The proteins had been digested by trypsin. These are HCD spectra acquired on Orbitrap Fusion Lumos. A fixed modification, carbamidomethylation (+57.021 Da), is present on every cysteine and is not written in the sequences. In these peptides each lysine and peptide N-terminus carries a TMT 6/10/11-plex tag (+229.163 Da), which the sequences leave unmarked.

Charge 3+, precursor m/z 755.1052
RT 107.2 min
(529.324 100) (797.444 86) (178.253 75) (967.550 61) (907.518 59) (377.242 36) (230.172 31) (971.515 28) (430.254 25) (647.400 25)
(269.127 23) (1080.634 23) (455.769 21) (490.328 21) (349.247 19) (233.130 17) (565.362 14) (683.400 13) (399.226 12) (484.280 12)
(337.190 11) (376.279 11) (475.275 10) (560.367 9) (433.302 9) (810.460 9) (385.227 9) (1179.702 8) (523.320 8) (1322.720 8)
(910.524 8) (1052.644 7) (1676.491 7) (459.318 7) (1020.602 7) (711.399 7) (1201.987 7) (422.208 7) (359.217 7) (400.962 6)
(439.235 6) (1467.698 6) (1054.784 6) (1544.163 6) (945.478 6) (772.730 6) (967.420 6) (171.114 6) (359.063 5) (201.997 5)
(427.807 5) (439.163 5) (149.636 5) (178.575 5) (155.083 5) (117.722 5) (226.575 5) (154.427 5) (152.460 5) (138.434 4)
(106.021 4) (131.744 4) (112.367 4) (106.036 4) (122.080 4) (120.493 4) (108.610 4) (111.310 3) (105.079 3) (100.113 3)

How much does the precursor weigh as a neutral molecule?
A neutral mass of 2262.294 Da follows from (m/z − 1.00728) × 3.

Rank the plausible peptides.
EAVPGNLGLVLPYSTM[Oxidation]K
Est. probability: 0.99

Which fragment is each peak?
y(1) = 376.279; y(2) = 523.320; y(4) = 711.399; y(6) = 971.515; b(1) = 359.217; b(2) = 430.254; b(3) = 529.324; b(5) = 683.400; b(6) = 797.444; b(7) = 910.524; b(8) = 967.550; b(9) = 1080.634; b(10) = 1179.702; y(2)-CH4SO = 459.318; y(3)-CH4SO = 560.367; y(4)-CH4SO = 647.400; y(6)-CH4SO = 907.518; y(7)-CH4SO = 1020.602; y(13)-H2O(2+) = 810.460; a(9) = 1052.644; int(PGN) = 269.127; int(PGNLG) = 439.235; whole tag = 230.172